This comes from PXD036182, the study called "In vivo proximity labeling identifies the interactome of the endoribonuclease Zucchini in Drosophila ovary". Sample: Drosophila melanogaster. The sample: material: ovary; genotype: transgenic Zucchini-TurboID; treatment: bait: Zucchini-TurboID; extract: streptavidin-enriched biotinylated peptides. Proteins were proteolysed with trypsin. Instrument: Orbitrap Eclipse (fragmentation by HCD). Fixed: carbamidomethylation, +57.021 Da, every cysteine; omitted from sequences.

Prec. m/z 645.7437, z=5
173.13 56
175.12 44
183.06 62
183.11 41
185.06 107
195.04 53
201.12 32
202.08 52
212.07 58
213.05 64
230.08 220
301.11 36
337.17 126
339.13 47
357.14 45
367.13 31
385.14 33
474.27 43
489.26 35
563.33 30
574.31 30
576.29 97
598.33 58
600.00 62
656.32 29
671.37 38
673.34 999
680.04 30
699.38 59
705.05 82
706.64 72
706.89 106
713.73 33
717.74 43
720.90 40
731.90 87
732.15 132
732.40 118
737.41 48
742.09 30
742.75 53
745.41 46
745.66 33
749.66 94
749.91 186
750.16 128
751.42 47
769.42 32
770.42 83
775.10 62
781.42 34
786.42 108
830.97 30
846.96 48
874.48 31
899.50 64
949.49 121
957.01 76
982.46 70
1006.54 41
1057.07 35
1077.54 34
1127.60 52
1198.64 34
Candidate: DNATLRVNDLTVDHSRIKVQYLPSWQR (firm, 99%)
Modified residues: none
Formula: C141H226N44O43
Explained intensity: 57%
Bond coverage: 16 of 26
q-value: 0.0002
Protein: Staphylococcal nuclease domain-containing protein 1 (Tudor-SN, Q9W0S7)
Neutral mass: 3223.682 Da
Residues the ladder does not order: D1-N2, T4-V7, N8-D9, S15-V19, W25-Q26
Matched peaks:
173.13 56 internal TV-CO
175.12 44 y1+
183.06 62 ?
183.11 41 internal TV-H2O
185.06 107 ?
195.04 53 ?
201.12 32 internal TV
202.08 52 a2+
212.07 58 b2-H2O+
213.05 64 b2-NH3+
230.08 220 b2+
301.11 36 b3+
337.17 126 y5++
339.13 47 ?
357.14 45 ?
367.13 31 ?
385.14 33 b4-NH3+
474.27 43 ?
489.26 35 y3+
563.33 30 ?
574.31 30 ?
576.29 97 y4+
598.33 58 ?
600.00 62 y14+++
656.32 29 y5-NH3+
671.37 38 y16+++
673.34 999 y5+
680.04 30 ?
699.38 59 ?
705.05 82 y17+++
706.64 72 ?
706.89 106 ?
713.73 33 ?
717.74 43 ?
720.90 40 ?
731.90 87 ?
732.15 132 ?
732.40 118 ?
737.41 48 ?
742.09 30 ?
742.75 53 y18+++
745.41 46 ?
745.66 33 ?
749.66 94 ?
749.91 186 ?
750.16 128 ?
751.42 47 ?
769.42 32 ?
770.42 83 b7+
775.10 62 ?
781.42 34 ?
786.42 108 y6+
830.97 30 y13++
846.96 48 ?
874.48 31 ?
899.50 64 y14++
949.49 121 y7+
957.01 76 y15++
982.46 70 b9-NH3+
1006.54 41 y16++
1057.07 35 y17++
1077.54 34 y8+
1127.60 52 ?
1198.64 34 ?